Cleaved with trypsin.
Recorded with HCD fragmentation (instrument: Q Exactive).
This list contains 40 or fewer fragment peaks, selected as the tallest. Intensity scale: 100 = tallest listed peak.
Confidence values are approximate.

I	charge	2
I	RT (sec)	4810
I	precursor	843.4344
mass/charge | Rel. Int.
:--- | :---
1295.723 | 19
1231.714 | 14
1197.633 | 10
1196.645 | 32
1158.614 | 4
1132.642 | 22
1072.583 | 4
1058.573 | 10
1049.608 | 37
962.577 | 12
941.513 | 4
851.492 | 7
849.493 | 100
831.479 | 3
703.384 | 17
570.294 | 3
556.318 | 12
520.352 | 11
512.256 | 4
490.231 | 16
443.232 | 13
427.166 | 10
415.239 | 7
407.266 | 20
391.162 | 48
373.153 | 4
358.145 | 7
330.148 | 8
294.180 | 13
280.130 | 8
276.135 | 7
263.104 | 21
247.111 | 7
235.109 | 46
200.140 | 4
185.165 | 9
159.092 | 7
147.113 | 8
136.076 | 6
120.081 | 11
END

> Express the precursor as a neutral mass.
It comes to 1684.854 Da, via (m/z − 1.00728) × 2.

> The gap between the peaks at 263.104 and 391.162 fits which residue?
Gap 128.058: glutamine (Q), residue mass 128.059.

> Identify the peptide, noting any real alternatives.
DFQVM[Oxidation]SIPTMILFK
Match probability: 0.99

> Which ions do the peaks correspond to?
imm. F	120.08
y1	147.11
a2	235.11
int(VM[Oxidation])	247.11
b2	263.10
int(FQ)	276.14
y2	294.18
int(PTM)	330.15
b3-H2O	373.15
b3	391.16
y3	407.27
int(IPTM)	443.23
b4	490.23
y4	520.35
int(PTMIL)	556.32
y12-H2O++	703.38
y7-H2O	831.48
y7	849.49
y8	962.58
y9	1049.61
y10-CH4SO	1132.64
y10	1196.65
y11-CH4SO	1231.71
y11	1295.72

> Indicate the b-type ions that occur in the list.
b2, b3 and b4.

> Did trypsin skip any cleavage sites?
The peptide contains none.

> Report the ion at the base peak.
At m/z 849.493 the ion is y7, which denotes the last 7 residues (PTMILFK), charge 1+.